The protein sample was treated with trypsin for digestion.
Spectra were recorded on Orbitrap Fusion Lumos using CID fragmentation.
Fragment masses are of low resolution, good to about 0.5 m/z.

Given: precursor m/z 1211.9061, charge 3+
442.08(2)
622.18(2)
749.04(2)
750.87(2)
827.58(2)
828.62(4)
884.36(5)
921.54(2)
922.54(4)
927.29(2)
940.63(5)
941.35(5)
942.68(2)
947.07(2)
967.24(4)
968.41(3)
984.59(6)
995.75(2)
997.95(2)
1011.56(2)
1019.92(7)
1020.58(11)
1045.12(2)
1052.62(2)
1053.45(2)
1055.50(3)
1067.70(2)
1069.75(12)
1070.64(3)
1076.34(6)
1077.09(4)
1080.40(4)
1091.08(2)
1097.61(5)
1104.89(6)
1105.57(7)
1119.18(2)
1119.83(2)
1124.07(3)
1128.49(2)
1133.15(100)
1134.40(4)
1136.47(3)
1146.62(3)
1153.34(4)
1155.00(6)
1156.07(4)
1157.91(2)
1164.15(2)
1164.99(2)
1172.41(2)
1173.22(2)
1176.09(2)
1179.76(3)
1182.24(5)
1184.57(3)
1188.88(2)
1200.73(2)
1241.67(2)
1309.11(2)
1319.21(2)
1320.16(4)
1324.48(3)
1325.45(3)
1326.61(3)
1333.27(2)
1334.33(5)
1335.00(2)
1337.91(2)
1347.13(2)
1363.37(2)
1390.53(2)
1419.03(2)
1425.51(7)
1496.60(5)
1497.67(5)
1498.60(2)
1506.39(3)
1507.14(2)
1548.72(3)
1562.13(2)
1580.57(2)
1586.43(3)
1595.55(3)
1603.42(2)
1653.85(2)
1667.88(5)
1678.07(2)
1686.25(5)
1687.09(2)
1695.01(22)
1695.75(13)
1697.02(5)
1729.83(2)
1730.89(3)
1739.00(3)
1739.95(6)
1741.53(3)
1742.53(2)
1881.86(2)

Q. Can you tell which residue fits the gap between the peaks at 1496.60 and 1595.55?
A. The distance between the peaks is 98.95, which fits the residue mass of valine (V), 99.07.

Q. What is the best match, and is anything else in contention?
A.
* [+229.1629]-AYC[+57.0215]GFLRPGVSSENLSAVATGNWGC[+57.0215]GAFGGDAR: 99%

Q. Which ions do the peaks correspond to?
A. 1695.01 is b31 2+, 1069.75 is b18 2+, 1425.51 is y14, 1019.92 is b17 2+, 984.59 is b16 2+, 1334.33 is b23 2+, 1097.61 is b7, 1496.60 is y15, 941.35 is b6, 967.24 is y10, 1153.34 is y11, 968.41 is y10 iso1, 1055.50 is y21 2+, 1595.55 is y16, 1324.48 is y13, 1653.85 is b13, 1347.13 is y27 2+

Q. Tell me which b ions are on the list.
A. b6, b7, b13, b16, b17, b18, b23 and b31.